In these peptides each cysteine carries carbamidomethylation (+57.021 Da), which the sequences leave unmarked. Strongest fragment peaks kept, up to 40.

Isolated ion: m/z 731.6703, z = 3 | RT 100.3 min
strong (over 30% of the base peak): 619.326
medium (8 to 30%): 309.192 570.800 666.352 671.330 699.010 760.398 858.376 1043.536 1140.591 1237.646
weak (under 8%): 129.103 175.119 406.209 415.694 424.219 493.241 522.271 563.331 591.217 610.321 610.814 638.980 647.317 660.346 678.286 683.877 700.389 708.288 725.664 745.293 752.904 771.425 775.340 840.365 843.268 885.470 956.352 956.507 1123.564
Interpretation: T(+79.97)PKDS(+79.97)PGIPPSANAHQLFR
Reliability: near certain
Modifications: phosphorylation on T1 and phosphorylation on S5 | Calculated mass: 2191.9817 Da | Precursor error: +3.4 ppm | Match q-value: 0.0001 | Source protein: Ribosomal protein S6 kinase alpha-3 (Rps6ka3, P18654) | Residues: 365-383 | Protein's organism: Mus musculus | Measured neutral mass: 2191.989 Da | Residues whose order the peaks leave open: K3-S5, P6-G7, Q16-F18
Ion assignments:
| m/z | ion |
|---|---|
| 175.119 | y1 |
| 309.192 | b3-H3PO4 |
| 424.219 | b4-H3PO4 |
| 522.271 | y9^2+ |
| 563.331 | y4 |
| 570.800 | y10^2+ |
| 591.217 | b5-H3PO4 |
| 610.321 | y11-H2O^2+ |
| 610.814 | y11-NH3^2+ |
| 619.326 | y11^2+ |
| 638.980 | y17^3+ |
| 671.330 | y18^3+ |
| 699.010 | precursor-H3PO4^3+ |
| 700.389 | y5 |
| 725.664 | precursor-H2O^3+ |
| 745.293 | b7-H3PO4 |
| 752.904 | y14^2+ |
| 771.425 | y6 |
| 843.268 | b7 |
| 858.376 | b8-H3PO4 |
| 885.470 | y7 |
| 956.352 | b8 |
| 956.507 | y8 |
| 1043.536 | y9 |
| 1123.564 | y10-NH3 |
| 1140.591 | y10 |
| 1237.646 | y11 |

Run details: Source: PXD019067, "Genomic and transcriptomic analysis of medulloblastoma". Taxon: Mus musculus. Sample conditions: material: cerebellar neural progenitor cells (primary culture); extract: phosphopeptides. Peptides were produced with trypsin as the protease. Data were collected on LTQ Orbitrap Elite.